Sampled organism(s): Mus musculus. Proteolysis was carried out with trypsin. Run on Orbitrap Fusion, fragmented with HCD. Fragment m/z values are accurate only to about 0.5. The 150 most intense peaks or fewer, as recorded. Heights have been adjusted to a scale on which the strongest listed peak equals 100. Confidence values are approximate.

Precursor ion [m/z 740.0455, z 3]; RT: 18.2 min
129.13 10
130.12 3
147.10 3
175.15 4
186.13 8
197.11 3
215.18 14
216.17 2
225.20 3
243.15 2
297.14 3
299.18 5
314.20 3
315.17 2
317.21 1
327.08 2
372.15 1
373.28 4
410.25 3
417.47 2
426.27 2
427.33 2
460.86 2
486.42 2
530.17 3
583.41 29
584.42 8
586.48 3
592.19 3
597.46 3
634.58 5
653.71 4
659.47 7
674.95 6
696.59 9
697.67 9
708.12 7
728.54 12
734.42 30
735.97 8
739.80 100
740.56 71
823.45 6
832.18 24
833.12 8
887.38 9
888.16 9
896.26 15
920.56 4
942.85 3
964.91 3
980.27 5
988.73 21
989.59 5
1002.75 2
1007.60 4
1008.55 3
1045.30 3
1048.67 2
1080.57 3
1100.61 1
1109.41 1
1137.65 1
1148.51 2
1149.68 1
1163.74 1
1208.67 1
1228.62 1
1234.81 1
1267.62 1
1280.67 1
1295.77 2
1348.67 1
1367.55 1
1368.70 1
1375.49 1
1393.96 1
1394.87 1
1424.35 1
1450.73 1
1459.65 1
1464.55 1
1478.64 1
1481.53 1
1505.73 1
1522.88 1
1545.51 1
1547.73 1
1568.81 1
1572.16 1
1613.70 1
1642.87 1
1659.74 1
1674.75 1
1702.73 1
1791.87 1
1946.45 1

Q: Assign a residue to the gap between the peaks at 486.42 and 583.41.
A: The step is 96.99; proline (P) has residue mass 97.05 and matches it.

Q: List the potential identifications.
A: EIGQQGQENADKSHIPLPTR [confident]

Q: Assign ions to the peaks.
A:
y1 175.15
a2 215.18
b2-H2O 225.20
b2 243.15
y3 373.28
b4-H2O 410.25
y7++ 417.47
y8++ 460.86
y4 486.42
y5 583.41
y5 isotope 584.42
y17-H2O+++ 634.58
y18+++ 659.47
y12++ 674.95
y6 696.59
precursor-H2O+++ 734.42
y15++ 832.18
y16-H2O++ or y16-NH3++ 887.38
y16++ 896.26
y8 920.56
y18++ 988.73
y19++ 1045.30
y9 1048.67
y10 1163.74
y11 1234.81
b12-H2O 1280.67
y12 1348.67
b13-H2O 1367.55
b13-H2O isotope 1368.70

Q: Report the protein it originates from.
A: Sickle tail protein (Skt, A2AQ25), residues 1310 to 1329 (shared; other genes: 1).

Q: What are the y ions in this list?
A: y1, y3, y4, y5, y6, y7, y8, y9, y10, y11, y12, y15, y16, y18 and y19.

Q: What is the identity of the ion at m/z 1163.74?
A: The m/z 1163.74 peak is y10, meaning the last 10 residues (DKSHIPLPTR), charge 1+.